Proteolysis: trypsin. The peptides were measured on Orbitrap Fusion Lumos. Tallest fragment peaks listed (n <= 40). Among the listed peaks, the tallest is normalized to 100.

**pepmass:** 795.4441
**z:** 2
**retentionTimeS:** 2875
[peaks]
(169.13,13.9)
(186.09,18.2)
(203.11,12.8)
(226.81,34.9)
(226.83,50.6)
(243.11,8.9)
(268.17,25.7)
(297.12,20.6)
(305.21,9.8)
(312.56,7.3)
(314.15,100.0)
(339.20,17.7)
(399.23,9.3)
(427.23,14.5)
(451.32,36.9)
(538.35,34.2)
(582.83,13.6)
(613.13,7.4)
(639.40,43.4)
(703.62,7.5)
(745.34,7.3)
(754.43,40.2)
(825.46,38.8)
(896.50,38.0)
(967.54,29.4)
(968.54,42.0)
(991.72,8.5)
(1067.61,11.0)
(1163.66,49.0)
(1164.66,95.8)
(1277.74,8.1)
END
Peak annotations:
451.32 → y1
538.35 → y2
639.40 → y3
754.43 → y4
825.46 → y5
896.50 → y6
967.54 → y7
1163.66 → y9
186.09 → b2
314.15 → b3
427.23 → b4
297.12 → b3-NH3
399.23 → a4
243.11 → NQ internal
268.17 → PVA internal
339.20 → QLP internal
305.21 → tag ion
Best hit: ANQLPVAAADTSK[+304.2071]
Conf.: near certain, 99%
PTMs: a TMTpro tag on K13 | Elemental formula: C62[13C]7H117N17[15N]2O23 | Precursor error: -0.6 ppm | Matched intensity: 63% | Backbone bonds with an ion: 10 of 12 | Source protein: Electron transfer flavoprotein subunit alpha (etfA, Q6MRQ3) | Measured neutral mass: 1588.874 Da